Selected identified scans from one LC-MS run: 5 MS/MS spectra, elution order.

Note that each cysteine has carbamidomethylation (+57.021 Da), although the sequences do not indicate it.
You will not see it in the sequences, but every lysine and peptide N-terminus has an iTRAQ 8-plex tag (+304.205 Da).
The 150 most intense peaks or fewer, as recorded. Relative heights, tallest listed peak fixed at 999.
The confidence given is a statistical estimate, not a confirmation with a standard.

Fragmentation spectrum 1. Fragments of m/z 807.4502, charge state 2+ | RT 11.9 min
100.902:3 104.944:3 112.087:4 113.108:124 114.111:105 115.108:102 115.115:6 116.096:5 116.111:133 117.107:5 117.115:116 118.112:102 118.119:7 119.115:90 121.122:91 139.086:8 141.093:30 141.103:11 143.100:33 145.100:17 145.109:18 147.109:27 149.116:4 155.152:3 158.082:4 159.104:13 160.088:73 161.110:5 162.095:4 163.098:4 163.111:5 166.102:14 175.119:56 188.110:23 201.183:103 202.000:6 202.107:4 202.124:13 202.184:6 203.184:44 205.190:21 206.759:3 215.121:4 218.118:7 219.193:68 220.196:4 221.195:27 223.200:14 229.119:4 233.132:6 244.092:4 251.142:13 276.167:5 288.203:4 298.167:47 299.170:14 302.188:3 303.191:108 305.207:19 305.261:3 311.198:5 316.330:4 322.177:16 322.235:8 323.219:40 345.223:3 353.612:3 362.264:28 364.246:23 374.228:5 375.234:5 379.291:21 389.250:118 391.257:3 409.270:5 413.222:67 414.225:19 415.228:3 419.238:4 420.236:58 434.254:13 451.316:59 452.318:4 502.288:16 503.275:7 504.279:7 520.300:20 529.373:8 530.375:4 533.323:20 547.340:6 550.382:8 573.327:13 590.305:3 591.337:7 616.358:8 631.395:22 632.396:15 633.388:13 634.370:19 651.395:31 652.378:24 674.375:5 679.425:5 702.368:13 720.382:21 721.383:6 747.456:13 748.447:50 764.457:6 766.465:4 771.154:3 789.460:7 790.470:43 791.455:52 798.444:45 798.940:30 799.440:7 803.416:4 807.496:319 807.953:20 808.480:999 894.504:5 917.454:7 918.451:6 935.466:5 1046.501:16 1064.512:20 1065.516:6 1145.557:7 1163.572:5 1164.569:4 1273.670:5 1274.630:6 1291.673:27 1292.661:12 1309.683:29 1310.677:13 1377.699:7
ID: SQAETNEVK - 98%
Elemental formula: C54[13C]14H116N18[15N]2O24
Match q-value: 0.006
Residues the ladder does not order: S1-Q2, T5-N6
Fragment assignments: 113.108 reporter | 114.111 reporter | 115.108 reporter | 115.115 reporter | 116.111 reporter | 117.107 reporter | 117.115 reporter | 118.112 reporter | 118.119 reporter | 119.115 reporter | 121.122 reporter | 364.246 a1 | 451.316 y1 | 452.318 y1 13C | 502.288 b2-H2O | 503.275 b2-NH3 | 520.300 b2 | 550.382 y2 | 573.327 b3-H2O | 591.337 b3 | 679.425 y3 | 702.368 b4-H2O | 720.382 b4 | 721.383 b4 13C | 798.444 precursor-H2O++ | 798.940 precursor-H2O++ 13C | 799.440 precursor-H2O++ 13C2 | 803.416 b5-H2O | 894.504 y5 | 917.454 b6-H2O | 918.451 b6-H2O 13C | 935.466 b6 | 1046.501 b7-H2O | 1064.512 b7 | 1065.516 b7 13C | 1145.557 b8-H2O | 1163.572 b8 | 1164.569 b8 13C

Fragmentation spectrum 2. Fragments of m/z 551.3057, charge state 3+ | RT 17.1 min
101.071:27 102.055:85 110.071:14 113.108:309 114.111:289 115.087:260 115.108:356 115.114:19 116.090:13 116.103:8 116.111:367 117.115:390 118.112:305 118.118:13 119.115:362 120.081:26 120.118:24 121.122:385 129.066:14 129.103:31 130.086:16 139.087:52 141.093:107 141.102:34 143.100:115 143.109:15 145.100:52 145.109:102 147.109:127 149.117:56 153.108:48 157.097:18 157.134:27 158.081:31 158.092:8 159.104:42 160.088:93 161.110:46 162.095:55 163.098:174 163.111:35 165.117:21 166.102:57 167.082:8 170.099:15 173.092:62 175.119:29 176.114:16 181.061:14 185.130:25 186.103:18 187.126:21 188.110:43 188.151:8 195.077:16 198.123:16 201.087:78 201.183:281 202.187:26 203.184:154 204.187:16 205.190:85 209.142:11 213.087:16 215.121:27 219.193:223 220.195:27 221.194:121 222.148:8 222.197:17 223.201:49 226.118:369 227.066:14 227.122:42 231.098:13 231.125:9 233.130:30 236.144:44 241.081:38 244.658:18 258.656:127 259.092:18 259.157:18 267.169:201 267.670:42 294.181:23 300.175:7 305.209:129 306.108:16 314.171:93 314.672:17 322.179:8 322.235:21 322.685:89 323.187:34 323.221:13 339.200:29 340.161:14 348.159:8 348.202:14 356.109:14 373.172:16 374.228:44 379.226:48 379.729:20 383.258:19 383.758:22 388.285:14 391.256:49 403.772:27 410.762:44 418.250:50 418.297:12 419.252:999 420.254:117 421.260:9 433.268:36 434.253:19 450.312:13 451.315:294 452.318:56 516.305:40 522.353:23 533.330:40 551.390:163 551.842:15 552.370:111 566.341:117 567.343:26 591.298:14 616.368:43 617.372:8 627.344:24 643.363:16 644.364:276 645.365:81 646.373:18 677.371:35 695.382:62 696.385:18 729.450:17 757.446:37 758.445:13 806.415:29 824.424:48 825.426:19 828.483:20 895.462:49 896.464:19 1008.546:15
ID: NPQLAEEDK - 99%
Elemental formula: C57[13C]14H118N18[15N]2O24
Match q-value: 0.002
Residues the ladder does not order: none
Fragment assignments: 101.071 imm. Q | 102.055 imm. E | 113.108 reporter | 114.111 reporter | 115.108 reporter | 115.114 reporter | 116.103 reporter | 116.111 reporter | 117.115 reporter | 118.112 reporter | 118.118 reporter | 119.115 reporter | 120.118 reporter | 121.122 reporter | 305.209 whole tag | 314.171 internal-LAE | 339.200 internal-PQL | 391.256 a1 | 419.252 b1 | 420.254 b1 13C | 421.260 b1 13C2 | 451.315 y1 | 452.318 y1 13C | 516.305 b2 | 566.341 y2 | 567.343 y2 13C | 616.368 a3 | 617.372 a3 13C | 644.364 b3 | 645.365 b3 13C | 646.373 b3 13C2 | 677.371 y3-H2O | 695.382 y3 | 696.385 y3 13C | 729.450 a4 | 757.446 b4 | 758.445 b4 13C | 806.415 y4-H2O | 824.424 y4 | 825.426 y4 13C | 828.483 b5 | 895.462 y5 | 896.464 y5 13C | 1008.546 y6

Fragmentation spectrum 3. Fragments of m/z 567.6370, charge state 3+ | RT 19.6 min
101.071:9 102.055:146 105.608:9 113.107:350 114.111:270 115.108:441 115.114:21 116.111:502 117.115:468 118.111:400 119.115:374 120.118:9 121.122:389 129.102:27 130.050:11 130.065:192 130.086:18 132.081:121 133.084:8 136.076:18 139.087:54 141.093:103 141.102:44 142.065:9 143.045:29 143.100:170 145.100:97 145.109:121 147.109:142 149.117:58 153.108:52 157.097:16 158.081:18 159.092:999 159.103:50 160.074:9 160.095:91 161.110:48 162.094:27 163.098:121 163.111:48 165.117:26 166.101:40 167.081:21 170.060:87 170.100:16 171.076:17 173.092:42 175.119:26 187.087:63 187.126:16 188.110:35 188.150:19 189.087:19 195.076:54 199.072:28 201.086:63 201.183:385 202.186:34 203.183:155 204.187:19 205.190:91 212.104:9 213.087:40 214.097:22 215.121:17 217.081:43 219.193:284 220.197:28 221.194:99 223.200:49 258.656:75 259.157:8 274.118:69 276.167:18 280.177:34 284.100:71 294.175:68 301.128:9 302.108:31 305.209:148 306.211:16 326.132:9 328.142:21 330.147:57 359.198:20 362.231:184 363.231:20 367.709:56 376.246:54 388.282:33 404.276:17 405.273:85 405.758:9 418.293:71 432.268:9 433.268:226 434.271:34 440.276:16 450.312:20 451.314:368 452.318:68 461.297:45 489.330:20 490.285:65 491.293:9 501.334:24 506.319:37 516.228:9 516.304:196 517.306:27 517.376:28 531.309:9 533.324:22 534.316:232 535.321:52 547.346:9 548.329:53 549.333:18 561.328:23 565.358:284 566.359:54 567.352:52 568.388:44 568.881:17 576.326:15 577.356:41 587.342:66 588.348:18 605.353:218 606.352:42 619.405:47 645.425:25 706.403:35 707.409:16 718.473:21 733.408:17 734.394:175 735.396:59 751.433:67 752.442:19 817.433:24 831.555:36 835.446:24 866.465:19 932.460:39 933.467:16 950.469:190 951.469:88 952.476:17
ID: GATAETDWNK - 99%
Elemental formula: C60[13C]14H117N19[15N]2O24
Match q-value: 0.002
Residues the ladder does not order: none
Fragment assignments: 102.055 imm. E | 113.107 reporter | 114.111 reporter | 115.108 reporter | 115.114 reporter | 116.111 reporter | 117.115 reporter | 118.111 reporter | 119.115 reporter | 120.118 reporter | 121.122 reporter | 159.092 imm. W | 160.095 imm. W 13C | 173.092 internal-AT | 189.087 internal-TD-CO | 199.072 internal-TD-H2O | 201.086 internal-AE | 217.081 internal-TD | 301.128 internal-WN | 305.209 whole tag | 306.211 whole tag 13C | 362.231 b1 | 363.231 b1 13C | 367.709 y3-NH3++ | 405.273 a2 | 433.268 b2 | 434.271 b2 13C | 451.314 y1 | 452.318 y1 13C | 506.319 a3 | 516.304 b3-H2O | 517.306 b3-H2O 13C | 534.316 b3 | 535.321 b3 13C | 547.346 y2-H2O | 548.329 y2-NH3 | 549.333 y2-NH3 13C | 565.358 y2 | 566.359 y2 13C | 577.356 a4 | 587.342 b4-H2O | 588.348 b4-H2O 13C | 605.353 b4 | 606.352 b4 13C | 706.403 a5 | 707.409 a5 13C | 734.394 b5 | 735.396 b5 13C | 751.433 y3 | 752.442 y3 13C | 817.433 b6-H2O | 835.446 b6 | 866.465 y4 | 932.460 b7-H2O | 933.467 b7-H2O 13C | 950.469 b7 | 951.469 b7 13C | 952.476 b7 13C2

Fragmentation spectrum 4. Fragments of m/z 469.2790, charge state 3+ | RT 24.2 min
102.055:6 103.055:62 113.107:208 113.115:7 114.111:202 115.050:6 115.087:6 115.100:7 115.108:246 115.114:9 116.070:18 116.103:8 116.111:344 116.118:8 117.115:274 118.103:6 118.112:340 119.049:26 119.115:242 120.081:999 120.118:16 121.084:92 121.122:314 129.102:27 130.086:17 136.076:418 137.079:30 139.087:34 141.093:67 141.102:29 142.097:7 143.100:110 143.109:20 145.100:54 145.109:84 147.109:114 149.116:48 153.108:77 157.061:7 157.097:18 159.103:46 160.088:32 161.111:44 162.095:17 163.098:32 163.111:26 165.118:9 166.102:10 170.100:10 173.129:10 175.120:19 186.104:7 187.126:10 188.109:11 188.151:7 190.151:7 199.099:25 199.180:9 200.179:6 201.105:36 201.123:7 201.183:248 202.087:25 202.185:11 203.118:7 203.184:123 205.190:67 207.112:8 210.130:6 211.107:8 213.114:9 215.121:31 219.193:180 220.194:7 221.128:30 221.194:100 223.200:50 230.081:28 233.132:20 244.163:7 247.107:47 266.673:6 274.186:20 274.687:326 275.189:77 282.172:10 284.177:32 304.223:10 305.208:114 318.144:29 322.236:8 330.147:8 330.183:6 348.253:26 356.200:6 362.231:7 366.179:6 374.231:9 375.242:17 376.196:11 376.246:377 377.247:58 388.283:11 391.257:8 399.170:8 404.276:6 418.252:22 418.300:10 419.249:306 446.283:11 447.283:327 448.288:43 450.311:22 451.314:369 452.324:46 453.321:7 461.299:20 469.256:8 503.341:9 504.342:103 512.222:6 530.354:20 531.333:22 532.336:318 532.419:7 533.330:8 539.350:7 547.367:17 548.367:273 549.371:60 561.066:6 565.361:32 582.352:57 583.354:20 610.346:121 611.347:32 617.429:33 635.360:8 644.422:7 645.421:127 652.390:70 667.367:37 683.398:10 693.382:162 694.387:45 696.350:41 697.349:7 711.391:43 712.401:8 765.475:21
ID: AAYTFPK - 95%
Elemental formula: C53[13C]14H104N14[15N]2O16
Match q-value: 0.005
Residues the ladder does not order: none
Fragment assignments: 113.107 reporter | 113.115 reporter | 114.111 reporter | 115.108 reporter | 115.114 reporter | 116.103 reporter | 116.111 reporter | 116.118 reporter | 117.115 reporter | 118.103 reporter | 118.112 reporter | 119.115 reporter | 120.118 reporter | 121.122 reporter | 136.076 imm. Y | 137.079 imm. Y 13C | 274.687 y2++ | 275.189 y2++ 13C | 305.208 whole tag | 348.253 a1 | 376.246 b1 | 377.247 b1 13C | 447.283 b2 | 448.288 b2 13C | 451.314 y1 | 530.354 y2-H2O | 548.367 y2 | 549.371 y2 13C | 582.352 a3 | 583.354 a3 13C | 610.346 b3 | 611.347 b3 13C | 683.398 a4 | 693.382 b4-H2O | 694.387 b4-H2O 13C | 711.391 b4

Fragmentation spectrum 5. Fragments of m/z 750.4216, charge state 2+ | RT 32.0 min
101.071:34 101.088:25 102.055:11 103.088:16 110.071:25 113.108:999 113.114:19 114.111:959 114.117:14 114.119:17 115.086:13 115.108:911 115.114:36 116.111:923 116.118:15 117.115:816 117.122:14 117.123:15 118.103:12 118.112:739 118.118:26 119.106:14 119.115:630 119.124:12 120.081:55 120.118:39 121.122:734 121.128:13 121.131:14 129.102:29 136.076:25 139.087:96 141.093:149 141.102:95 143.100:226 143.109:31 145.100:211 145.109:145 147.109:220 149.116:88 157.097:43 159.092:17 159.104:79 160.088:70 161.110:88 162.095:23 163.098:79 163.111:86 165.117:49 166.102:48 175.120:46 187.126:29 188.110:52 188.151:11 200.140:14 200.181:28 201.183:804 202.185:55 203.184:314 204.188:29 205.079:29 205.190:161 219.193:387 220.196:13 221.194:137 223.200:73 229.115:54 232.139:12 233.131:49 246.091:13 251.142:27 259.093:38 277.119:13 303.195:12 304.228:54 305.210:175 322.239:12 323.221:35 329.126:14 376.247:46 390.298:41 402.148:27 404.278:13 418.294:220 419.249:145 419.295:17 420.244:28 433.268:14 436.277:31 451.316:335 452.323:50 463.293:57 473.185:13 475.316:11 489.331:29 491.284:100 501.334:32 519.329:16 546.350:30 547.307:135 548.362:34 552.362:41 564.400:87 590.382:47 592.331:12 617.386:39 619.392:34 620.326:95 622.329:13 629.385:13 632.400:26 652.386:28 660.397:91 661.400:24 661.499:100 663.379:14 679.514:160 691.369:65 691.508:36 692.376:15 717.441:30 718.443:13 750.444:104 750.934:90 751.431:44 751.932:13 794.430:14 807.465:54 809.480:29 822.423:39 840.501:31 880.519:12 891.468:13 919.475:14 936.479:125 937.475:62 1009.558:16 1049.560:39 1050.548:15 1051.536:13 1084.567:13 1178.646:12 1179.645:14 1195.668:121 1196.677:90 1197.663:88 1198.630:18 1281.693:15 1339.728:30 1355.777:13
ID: WEAMNIK - 90%
Elemental formula: C54[13C]14H110N16[15N]2O17S
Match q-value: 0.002
Residues the ladder does not order: M4-N5
Fragment assignments: 102.055 imm. E | 113.108 reporter | 113.114 reporter | 114.111 reporter | 114.117 reporter | 114.119 reporter | 115.108 reporter | 115.114 reporter | 116.111 reporter | 116.118 reporter | 117.115 reporter | 117.122 reporter | 118.103 reporter | 118.112 reporter | 118.118 reporter | 119.106 reporter | 119.115 reporter | 120.118 reporter | 121.122 reporter | 159.092 imm. W | 305.210 whole tag | 451.316 y1 | 452.323 y1 13C | 463.293 a1 | 491.284 b1 | 564.400 y2 | 592.331 a2 | 620.326 b2 | 663.379 a3 | 691.369 b3 | 692.376 b3 13C | 809.480 y4 | 880.519 y5 | 1009.558 y6

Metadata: The sample was prepared from Microcystis aeruginosa. Cells ground in liquid nitrogen, TCA/acetone precipitation, SDT lysis, FASP trypsin digestion, 8-plex iTRAQ labelling, pooled, SCX fractionation into 15 fractions, C18 nanoLC-MS/MS (60 min) on Q Exactive, positive mode, top-10 HCD. Recorded for this sample: strain: FACHB-905; material: cells; medium: BG-11 with varied phosphorus; time: 7 days; mixed conditions: phosphorus 5.4 mg/L (2 replicates), 0.054 mg/L (3 replicates), 0 mg/L (3 replicates); fraction: SCX fraction 8. Protease used: trypsin. Which instrument and fragmentation? Q Exactive HF and HCD.